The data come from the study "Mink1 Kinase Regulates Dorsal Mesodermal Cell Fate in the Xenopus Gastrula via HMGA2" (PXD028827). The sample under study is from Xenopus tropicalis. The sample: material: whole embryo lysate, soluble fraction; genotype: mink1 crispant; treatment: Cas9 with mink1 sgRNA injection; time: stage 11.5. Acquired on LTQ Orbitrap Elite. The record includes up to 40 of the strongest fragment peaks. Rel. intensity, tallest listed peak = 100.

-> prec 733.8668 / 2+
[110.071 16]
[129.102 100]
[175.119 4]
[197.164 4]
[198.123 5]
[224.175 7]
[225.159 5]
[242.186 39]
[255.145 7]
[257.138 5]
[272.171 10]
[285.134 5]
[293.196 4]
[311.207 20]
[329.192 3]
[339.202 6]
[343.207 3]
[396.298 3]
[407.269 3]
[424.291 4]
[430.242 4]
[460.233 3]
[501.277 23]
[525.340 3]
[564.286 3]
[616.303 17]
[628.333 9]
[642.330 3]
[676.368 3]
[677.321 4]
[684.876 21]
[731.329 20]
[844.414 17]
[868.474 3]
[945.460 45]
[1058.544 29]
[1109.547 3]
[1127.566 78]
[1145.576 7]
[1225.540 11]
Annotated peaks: y1 (175.119), b2-H2O (224.175), b2-NH3 (225.159), b2 (242.186), y2-NH3 (255.145), y2 (272.171), b3-H3PO4 (311.207), y3 (343.207), b4-H3PO4 (424.291), y4 (430.242), y5 (501.277), b5-H3PO4 (525.340), y11-H3PO4++ (564.286), y6 (616.303), y12-H3PO4++ (628.333), y12++ (677.321), p-H3PO4++ (684.876), y7 (731.329), y8 (844.414), b8-H3PO4 (868.474), y9 (945.460), y10 (1058.544), y11-H3PO4 (1127.566), y11 (1225.540)
Proposed sequence: LKS[Phospho]ITLDDASAPR (prob. 0.99)
Modifications: phosphorylation on S3 | Elemental formula: C59H104N17O24P | Error: +0.9 ppm | Observed mass: 1465.719 Da